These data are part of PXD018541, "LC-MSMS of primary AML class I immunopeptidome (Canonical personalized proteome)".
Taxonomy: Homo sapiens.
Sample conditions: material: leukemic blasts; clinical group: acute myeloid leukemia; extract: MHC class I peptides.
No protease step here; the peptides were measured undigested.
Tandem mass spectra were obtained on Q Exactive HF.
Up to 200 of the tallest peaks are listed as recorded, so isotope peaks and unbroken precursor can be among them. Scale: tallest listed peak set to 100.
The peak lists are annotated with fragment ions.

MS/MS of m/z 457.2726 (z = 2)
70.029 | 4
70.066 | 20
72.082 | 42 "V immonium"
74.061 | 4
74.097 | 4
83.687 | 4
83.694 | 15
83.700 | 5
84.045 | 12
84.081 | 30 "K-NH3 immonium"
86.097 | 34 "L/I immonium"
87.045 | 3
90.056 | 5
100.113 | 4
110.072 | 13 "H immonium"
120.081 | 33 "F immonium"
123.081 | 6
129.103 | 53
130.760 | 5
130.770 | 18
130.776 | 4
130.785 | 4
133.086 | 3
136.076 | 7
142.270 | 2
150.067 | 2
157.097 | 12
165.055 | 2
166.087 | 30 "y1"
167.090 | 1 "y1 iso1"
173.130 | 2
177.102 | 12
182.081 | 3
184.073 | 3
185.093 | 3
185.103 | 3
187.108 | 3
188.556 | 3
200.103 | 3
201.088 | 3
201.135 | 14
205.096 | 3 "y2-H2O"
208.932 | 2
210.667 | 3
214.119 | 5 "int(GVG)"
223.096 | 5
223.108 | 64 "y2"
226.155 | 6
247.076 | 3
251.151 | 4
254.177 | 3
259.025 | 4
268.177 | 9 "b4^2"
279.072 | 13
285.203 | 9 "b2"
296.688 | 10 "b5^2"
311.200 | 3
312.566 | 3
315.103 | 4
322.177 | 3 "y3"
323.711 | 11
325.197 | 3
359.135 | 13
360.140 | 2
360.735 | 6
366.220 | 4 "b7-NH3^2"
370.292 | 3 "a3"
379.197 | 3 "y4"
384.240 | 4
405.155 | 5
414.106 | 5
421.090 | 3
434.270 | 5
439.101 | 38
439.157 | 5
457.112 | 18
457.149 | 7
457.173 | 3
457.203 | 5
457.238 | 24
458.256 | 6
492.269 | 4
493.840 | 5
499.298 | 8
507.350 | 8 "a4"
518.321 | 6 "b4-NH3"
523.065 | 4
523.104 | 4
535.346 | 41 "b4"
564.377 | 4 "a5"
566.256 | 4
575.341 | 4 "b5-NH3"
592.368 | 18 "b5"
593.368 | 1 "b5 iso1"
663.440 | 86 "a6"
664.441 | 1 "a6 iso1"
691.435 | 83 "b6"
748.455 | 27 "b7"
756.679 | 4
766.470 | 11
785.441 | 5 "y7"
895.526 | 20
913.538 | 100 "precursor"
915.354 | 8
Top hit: KRIHGVGF
Confidence: firm, 99%
Could also be: none found
Modifications: none
Molecular formula: C42H68N14O9
Share of listed intensity explained: 56%
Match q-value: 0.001
Source protein: Large ribosomal subunit protein eL31 (RPL31, P62899)
Location: 31-38
Order taken from the database: I3-H4